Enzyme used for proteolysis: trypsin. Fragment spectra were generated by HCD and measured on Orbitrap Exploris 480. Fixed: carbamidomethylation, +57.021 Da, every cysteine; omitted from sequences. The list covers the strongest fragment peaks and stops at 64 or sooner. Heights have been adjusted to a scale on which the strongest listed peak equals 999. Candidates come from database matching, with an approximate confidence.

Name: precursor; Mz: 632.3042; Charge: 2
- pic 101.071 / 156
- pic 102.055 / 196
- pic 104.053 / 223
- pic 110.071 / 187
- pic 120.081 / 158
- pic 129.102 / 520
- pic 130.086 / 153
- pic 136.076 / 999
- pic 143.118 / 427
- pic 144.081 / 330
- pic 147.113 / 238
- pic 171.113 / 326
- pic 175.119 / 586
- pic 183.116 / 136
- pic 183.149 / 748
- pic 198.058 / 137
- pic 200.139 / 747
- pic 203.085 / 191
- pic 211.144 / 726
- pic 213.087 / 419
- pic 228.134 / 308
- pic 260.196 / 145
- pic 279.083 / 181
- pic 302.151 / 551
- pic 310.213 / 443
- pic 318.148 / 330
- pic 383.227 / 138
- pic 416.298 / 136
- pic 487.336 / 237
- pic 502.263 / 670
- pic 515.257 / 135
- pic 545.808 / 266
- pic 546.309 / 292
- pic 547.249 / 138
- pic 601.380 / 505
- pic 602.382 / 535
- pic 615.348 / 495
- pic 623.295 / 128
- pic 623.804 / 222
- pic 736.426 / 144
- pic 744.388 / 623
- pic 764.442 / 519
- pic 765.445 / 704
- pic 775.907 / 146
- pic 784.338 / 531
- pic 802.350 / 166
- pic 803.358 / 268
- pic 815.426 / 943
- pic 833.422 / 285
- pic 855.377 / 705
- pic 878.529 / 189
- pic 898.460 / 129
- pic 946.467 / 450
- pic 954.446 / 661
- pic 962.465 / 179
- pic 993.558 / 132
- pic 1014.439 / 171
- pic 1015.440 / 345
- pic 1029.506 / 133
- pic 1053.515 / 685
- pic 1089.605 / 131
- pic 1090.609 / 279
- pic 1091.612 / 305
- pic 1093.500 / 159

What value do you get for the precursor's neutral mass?
1262.594 Da, the result of (m/z minus 1.00728) times 2.

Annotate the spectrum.
175.12 [y1 +R] | 502.26 [y4 +PTE] | 615.35 [y5 +L] | 744.39 [y6 +E] | 815.43 [y7 +A] | 946.47 [y8 +M] | 1093.50 [y9 +M[Oxidation]] | 547.25 [y9++] | 171.11 [b2 +GI] | 318.15 [b3 +M[Oxidation]] | 1029.51 [y9-CH4SO] | 515.26 [y9-CH4SO++] | 143.12 [a2] | 102.06 [imm E] | 104.05 [imm M]

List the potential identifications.
GIM[Oxidation]MAELPTER (0.90) or GIMM[Oxidation]AELPTER (0.05)

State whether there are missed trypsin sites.
Missed sites: 0.

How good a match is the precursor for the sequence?
By calculation the m/z is 632.3072, which means an error of -4.8 ppm.

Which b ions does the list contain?
b2 and b3.

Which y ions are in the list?
y1, y4, y5, y6, y7, y8 and y9.